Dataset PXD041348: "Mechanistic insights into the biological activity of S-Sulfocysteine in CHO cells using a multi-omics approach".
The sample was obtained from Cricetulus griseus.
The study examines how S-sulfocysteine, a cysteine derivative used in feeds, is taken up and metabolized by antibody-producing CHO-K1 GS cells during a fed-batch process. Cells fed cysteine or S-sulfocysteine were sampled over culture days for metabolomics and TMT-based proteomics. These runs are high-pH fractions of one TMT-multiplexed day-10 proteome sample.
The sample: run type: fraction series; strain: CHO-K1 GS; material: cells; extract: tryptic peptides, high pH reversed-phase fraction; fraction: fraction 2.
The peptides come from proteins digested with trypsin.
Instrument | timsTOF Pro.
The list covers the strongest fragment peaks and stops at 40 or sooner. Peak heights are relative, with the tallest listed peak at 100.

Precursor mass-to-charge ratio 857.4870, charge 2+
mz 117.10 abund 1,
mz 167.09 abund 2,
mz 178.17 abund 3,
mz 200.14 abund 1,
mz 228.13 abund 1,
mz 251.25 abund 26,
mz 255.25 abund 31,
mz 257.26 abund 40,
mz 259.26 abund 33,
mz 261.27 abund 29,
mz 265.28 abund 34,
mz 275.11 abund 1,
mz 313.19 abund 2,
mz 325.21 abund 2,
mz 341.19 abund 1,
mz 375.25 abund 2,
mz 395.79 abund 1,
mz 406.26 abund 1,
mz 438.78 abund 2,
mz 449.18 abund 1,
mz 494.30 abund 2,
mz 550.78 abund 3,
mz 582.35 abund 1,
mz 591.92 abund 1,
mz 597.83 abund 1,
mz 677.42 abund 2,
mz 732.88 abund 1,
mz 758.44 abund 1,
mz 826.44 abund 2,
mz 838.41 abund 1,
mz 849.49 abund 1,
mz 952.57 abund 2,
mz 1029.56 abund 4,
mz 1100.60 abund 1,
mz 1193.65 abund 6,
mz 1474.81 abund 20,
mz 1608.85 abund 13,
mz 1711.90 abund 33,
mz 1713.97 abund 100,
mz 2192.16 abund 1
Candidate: [TMTpro]-ETDNAAIIMK[TMTpro] (prob. 60%); else another sequence or form (prob. 40%)
Assignments: [(406.26, "a1"), (582.35, "y2"), (1713.97, "precursor")]